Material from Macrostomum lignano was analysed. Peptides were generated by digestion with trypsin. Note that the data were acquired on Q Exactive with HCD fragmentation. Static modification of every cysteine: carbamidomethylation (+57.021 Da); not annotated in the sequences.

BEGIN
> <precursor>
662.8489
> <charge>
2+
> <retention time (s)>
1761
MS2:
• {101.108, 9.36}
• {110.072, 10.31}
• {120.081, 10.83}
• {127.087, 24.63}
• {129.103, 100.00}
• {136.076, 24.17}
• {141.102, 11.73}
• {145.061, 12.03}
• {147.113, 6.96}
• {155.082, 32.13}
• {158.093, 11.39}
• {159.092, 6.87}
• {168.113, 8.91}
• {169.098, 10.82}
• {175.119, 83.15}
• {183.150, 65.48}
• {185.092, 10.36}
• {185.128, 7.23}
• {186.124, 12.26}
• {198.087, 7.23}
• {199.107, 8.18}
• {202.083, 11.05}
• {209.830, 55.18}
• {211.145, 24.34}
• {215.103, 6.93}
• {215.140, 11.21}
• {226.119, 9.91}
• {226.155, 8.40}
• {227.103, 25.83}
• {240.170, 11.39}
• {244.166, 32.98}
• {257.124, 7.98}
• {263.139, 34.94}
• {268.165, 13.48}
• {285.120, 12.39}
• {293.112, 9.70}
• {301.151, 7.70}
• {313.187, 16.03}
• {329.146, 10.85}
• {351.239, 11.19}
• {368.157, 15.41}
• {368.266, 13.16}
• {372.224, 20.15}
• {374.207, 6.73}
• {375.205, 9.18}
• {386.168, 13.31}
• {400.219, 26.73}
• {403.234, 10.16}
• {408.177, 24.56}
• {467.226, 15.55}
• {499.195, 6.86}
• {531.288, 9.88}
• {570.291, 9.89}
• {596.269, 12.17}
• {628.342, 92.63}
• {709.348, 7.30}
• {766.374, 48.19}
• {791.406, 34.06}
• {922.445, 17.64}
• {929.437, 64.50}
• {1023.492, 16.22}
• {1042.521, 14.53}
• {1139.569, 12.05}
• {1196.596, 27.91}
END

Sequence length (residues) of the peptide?
Peptide length = 11 residues.

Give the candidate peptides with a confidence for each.
KGPIYGIEYER 0.99

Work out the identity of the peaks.
101.11 = a1; 136.08 = Imm-Y; 158.09 = y1-NH3; 168.11 = b2-H2O; 169.10 = b2-NH3; 175.12 = y1; 186.12 = b2; 268.17 = internal-GPI; 374.21 = internal-PIY; 467.23 = y3; 570.29 = y9++; 596.27 = y4; 709.35 = y5; 766.37 = y6; 929.44 = y7; 1042.52 = y8; 1139.57 = y9; 1196.60 = y10